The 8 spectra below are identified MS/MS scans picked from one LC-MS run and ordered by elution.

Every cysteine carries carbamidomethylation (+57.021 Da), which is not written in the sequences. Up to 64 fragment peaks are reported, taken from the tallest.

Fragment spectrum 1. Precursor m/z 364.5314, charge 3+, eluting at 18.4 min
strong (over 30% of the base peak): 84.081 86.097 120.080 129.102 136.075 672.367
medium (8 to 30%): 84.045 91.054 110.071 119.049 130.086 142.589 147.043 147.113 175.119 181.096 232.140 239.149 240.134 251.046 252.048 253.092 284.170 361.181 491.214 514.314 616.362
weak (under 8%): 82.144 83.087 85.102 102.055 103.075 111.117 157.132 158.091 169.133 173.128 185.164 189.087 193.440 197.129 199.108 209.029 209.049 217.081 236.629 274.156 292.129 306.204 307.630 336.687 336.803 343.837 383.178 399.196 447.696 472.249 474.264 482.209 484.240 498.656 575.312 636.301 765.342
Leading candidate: YQKPTIEGR
How sure: firm, 99%
Molecular formula: C48H78N14O15
Calculated mass: 1090.5771 Da
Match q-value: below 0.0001
Protein's organism: Nitrospira moscoviensis
Explained peaks: [(86.097, "Imm-L/I"), (136.075, "Imm-Y"), (84.081, "Imm-K-NH3"), (672.367, "y(6)"), (232.140, "y(2)"), (175.119, "y(1)"), (361.181, "y(3)"), (84.045, "Imm-E-H2O"), (181.096, "y(3)++"), (575.312, "y(5)"), (336.687, "y(6)++"), (474.264, "y(4)"), (158.091, "y(1)-NH3"), (292.129, "b(2)"), (102.055, "Imm-E")]

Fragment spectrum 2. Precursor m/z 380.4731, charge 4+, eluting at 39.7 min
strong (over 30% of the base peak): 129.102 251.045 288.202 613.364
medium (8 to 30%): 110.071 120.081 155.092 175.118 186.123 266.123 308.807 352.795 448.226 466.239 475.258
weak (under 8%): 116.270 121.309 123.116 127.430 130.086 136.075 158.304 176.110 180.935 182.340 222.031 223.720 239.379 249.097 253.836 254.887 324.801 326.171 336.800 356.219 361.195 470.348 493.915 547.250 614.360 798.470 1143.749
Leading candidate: HQISIAAGKPLDIR
How sure: good, 90%
Molecular formula: C67H115N21O19
Calculated mass: 1517.8678 Da
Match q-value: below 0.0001
Protein's organism: Nitrospira moscoviensis
Explained peaks: [(288.202, "y(2)"), (613.364, "y(5)"), (110.071, "Imm-H"), (175.118, "y(1)"), (266.123, "b(2)"), (466.239, "b(4)"), (448.226, "b(4)-H2O"), (249.097, "b(2)-NH3"), (326.171, "internal PLD"), (361.195, "b(3)-H2O")]

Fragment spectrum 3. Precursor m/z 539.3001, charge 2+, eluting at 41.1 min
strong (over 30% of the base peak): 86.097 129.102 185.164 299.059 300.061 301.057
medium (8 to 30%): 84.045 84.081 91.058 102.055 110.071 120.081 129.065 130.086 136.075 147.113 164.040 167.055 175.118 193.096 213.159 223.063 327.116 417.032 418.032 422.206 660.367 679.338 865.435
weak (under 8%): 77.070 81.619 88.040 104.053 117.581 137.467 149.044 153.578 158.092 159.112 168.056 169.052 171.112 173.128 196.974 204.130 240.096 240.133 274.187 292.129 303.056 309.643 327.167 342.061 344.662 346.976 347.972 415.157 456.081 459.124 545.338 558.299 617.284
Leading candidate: VISVSAVGSMK
How sure: good, 90%
Molecular formula: C46H84N12O15S
Calculated mass: 1076.5900 Da
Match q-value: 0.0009
Protein's organism: Nitrospira moscoviensis
Explained peaks: [(86.097, "Imm-L/I"), (185.164, "a(2)"), (129.102, "y(1)-H2O"), (84.081, "Imm-K-NH3"), (213.159, "b(2)"), (865.435, "y(9)"), (679.338, "y(7)"), (147.113, "y(1)"), (422.206, "y(4)"), (130.086, "y(1)-NH3"), (104.053, "Imm-M")]

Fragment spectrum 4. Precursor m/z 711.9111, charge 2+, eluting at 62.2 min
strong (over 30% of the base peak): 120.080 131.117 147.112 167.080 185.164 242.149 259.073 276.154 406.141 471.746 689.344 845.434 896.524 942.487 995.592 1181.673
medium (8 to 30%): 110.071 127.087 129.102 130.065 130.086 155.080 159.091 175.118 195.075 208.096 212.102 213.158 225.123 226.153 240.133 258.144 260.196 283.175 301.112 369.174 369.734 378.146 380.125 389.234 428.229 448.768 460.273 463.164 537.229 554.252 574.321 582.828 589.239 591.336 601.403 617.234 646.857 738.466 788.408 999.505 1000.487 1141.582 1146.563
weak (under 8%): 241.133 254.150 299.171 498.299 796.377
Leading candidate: LQWVGTHSILLR
How sure: firm, 99%
Molecular formula: C66H107N19O16
Calculated mass: 1421.8143 Da
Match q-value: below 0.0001
Protein's organism: Nitrospira moscoviensis
Explained peaks: [(242.149, "b(2)"), (896.524, "y(8)"), (1181.673, "y(10)"), (995.592, "y(9)"), (159.091, "Imm-W"), (225.123, "b(2)-NH3"), (175.118, "y(1)"), (258.144, "internal VGT"), (428.229, "b(3)"), (738.466, "y(6)"), (601.403, "y(5)"), (110.071, "Imm-H"), (582.828, "y(10)-NH3++"), (646.857, "y(11)-NH3++"), (448.768, "y(8)++"), (591.336, "y(10)++"), (369.734, "y(6)++"), (240.133, "internal VGT-H2O"), (498.299, "y(9)++")]
Further peaks fit a co-eluting peptide: QM(+15.99)FGPGVDNAIEK, 2+, precursor 711.34. Ions: y(1) 147.112, y(2) 276.154, y(4) 460.273, y(5) 574.321, y(6) 689.344, y(7) 788.408, y(8) 845.434, y(9) 942.487, y(10) 999.505

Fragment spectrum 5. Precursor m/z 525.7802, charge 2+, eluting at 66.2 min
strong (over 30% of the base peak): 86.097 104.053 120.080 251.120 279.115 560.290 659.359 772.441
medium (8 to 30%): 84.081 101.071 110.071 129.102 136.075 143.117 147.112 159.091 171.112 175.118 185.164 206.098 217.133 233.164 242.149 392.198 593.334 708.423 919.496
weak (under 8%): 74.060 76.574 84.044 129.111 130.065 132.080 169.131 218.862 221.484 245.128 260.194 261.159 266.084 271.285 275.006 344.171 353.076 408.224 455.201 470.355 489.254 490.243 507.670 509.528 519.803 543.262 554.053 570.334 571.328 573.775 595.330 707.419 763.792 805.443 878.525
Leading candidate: MFIVAQWR
How sure: firm, 99%
Molecular formula: C50H75N13O10S
Calculated mass: 1049.5481 Da
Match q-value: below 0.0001
Protein's organism: Nitrospira moscoviensis
Explained peaks: [(86.097, "Imm-L/I"), (251.120, "a(2)"), (659.359, "y(5)"), (772.441, "y(6)"), (279.115, "b(2)"), (104.053, "Imm-M"), (120.080, "Imm-F"), (560.290, "y(4)"), (175.118, "y(1)"), (171.112, "internal VA"), (143.117, "internal VA-CO"), (233.164, "internal FI-CO"), (392.198, "b(3)"), (101.071, "Imm-Q"), (159.091, "Imm-W"), (84.044, "Imm-Q-NH3"), (344.171, "y(2)-NH3"), (261.159, "internal FI"), (489.254, "y(3)"), (543.262, "y(4)-NH3"), (129.111, "Imm-R")]

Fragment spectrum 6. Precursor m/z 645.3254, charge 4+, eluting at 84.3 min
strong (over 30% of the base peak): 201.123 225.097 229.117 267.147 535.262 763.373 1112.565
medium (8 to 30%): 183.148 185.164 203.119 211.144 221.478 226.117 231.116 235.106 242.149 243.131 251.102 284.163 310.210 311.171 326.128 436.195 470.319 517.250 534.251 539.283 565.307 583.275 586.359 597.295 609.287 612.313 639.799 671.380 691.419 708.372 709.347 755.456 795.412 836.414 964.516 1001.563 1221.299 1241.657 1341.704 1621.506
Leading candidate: HSPGGVIDIEYAVQYLQVMHGHK
How sure: good, 90%
Molecular formula: C116H176N32O33S
Calculated mass: 2577.2798 Da
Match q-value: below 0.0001
Protein's organism: Nitrospira moscoviensis
Explained peaks: [(535.262, "b(6)"), (763.373, "b(8)"), (267.147, "y(2)-NH3"), (225.097, "b(2)"), (1112.565, "y(9)"), (609.287, "y(5)"), (517.250, "b(6)-H2O"), (612.313, "y(10)-NH3++"), (539.283, "internal PGGVID"), (708.372, "y(6)"), (836.414, "y(7)"), (326.128, "internal MHG"), (311.171, "internal PGGV"), (231.116, "y(4)-NH3++"), (436.195, "b(5)")]

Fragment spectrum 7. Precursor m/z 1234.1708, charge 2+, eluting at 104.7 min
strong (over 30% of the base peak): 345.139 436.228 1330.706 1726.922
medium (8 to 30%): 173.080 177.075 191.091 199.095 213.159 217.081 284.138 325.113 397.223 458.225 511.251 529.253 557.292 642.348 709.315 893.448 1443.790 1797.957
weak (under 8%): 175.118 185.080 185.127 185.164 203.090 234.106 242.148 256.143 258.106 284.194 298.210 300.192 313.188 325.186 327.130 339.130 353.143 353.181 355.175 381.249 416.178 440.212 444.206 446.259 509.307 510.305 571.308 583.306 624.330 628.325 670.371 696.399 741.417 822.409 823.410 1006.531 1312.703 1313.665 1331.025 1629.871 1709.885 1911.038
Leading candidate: LVSEQIAPWLPGGLLALGTDGFGR
How sure: firm, 99%
Molecular formula: C114H179N29O32
Calculated mass: 2466.3271 Da
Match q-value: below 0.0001
Protein's organism: Nitrospira moscoviensis
Explained peaks: [(1330.706, "y(14)"), (1726.922, "y(17)"), (436.228, "y(4)"), (345.139, "internal SEQ"), (1797.957, "y(18)"), (284.138, "internal PW"), (397.223, "internal PWL"), (458.225, "internal SEQI"), (557.292, "b(5)"), (217.081, "internal SE"), (1443.790, "y(15)"), (893.448, "y(9)"), (213.159, "b(2)"), (1629.871, "y(16)"), (1006.531, "y(10)"), (327.130, "internal SEQ-H2O"), (185.127, "internal IA"), (741.417, "b(7)"), (242.148, "internal QI"), (325.186, "internal LPGG"), (1312.703, "y(14)-H2O"), (258.106, "internal EQ"), (185.164, "a(2)"), (444.206, "internal VSEQ"), (1911.038, "y(19)"), (822.409, "y(8)"), (298.210, "internal LLA"), (355.175, "internal APW"), (670.371, "b(6)"), (313.188, "internal QIA"), (175.118, "y(1)"), (300.192, "b(3)"), (509.307, "internal PGGLLA"), (256.143, "internal PW-CO"), (1709.885, "y(17)-NH3"), (284.194, "internal GLL")]

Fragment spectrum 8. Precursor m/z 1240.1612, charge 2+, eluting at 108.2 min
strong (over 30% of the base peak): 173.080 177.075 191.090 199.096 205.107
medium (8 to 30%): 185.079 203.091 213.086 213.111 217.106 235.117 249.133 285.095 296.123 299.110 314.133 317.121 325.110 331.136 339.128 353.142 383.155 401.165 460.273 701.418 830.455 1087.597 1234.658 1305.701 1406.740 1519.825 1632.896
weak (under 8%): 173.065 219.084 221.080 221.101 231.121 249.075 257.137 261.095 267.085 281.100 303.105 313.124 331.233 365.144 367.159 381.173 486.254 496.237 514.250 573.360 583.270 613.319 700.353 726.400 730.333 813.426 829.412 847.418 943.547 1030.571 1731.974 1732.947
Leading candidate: FSPDTSIVLLTAFGSLEGAIEAIK
How sure: firm, 99%
Molecular formula: C114H183N25O36
Calculated mass: 2478.3258 Da
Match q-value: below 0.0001
Protein's organism: Nitrospira moscoviensis
Explained peaks: [(1406.740, "y(14)"), (701.418, "y(7)"), (1234.658, "y(12)"), (1087.597, "y(11)"), (1519.825, "y(15)"), (460.273, "y(4)"), (1632.896, "y(16)"), (1305.701, "y(13)"), (830.455, "y(8)"), (573.360, "y(5)"), (1731.974, "y(17)"), (1030.571, "y(10)"), (730.333, "b(7)-H2O"), (847.418, "b(8)"), (813.426, "y(8)-NH3"), (829.412, "b(8)-H2O"), (943.547, "y(9)"), (331.233, "y(3)")]

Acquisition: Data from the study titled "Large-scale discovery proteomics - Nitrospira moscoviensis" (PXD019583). The sample derives from Nitrospira moscoviensis. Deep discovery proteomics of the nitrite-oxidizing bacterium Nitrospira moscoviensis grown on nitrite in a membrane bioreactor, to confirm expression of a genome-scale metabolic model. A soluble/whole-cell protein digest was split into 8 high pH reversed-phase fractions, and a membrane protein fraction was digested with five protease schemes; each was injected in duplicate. Sample conditions: run type: fraction series; strain: M-1; genome: NZ_CP011801.1; material: cells; medium: NOB mineral salts medium with nitrite; setting: membrane bioreactor, steady state; extract: soluble protein fraction, high pH reversed-phase fractionated; fraction: high pH fraction 8. Digestion protease: trypsin. Spectra from Q Exactive.